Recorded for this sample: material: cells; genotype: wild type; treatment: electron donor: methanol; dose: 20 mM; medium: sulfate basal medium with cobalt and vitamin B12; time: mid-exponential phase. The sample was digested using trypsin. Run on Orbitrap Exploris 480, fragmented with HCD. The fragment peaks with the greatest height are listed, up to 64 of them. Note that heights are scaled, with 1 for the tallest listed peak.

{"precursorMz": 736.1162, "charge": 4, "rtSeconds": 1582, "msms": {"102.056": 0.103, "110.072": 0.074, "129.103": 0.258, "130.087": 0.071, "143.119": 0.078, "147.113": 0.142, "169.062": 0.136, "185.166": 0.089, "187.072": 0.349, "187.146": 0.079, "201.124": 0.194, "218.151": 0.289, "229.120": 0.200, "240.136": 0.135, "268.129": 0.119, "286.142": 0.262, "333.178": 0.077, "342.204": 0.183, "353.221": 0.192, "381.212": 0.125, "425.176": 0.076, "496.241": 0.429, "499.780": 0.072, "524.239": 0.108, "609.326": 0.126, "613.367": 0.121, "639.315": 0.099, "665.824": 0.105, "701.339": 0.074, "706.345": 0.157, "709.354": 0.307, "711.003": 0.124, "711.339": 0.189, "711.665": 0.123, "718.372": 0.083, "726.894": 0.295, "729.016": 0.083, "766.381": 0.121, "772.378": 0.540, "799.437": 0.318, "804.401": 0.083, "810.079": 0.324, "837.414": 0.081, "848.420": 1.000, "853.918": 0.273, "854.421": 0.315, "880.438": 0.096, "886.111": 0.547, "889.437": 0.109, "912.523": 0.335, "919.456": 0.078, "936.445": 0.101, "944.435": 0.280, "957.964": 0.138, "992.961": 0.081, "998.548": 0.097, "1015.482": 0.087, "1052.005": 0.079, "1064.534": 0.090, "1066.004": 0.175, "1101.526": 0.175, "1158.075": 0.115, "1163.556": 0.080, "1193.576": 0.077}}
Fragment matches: [(102.056, "a1"), (110.072, "immonium H"), (129.103, "y1-H2O"), (130.087, "y1-NH3"), (147.113, "y1"), (169.062, "b2-H2O"), (187.072, "b2"), (201.124, "y2-NH3"), (218.151, "y2"), (229.120, "ID internal"), (268.129, "b3-H2O"), (286.142, "b3"), (333.178, "y3"), (342.204, "IDI internal"), (381.212, "b4-H2O"), (496.241, "b5-H2O"), (609.326, "b6-H2O"), (665.824, "y11^2"), (701.339, "y12^2"), (706.345, "y6"), (711.003, "y19^3"), (711.339, "y19^3 13C"), (772.378, "y21^3"), (810.079, "y22^3"), (848.420, "y23^3"), (853.918, "y15^2"), (854.421, "y15^2 13C"), (880.438, "y16-H2O^2"), (886.111, "y24^3"), (889.437, "y16^2"), (912.523, "b9"), (936.445, "y8"), (957.964, "y17^2"), (1015.482, "y18^2"), (1064.534, "y9"), (1066.004, "y19^2"), (1101.526, "y20^2"), (1158.075, "y21^2"), (1193.576, "y10")]
Top candidate: EGVIDILATDHAPHAAHEKETPFEDAK (99%)
Formula: C129H197N35O44 | Theoretical neutral mass: 2940.4254 Da | Intensity explained: 72% | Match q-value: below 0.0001 | Source protein: Dihydroorotase (pyrC, A0A4P6HJ11)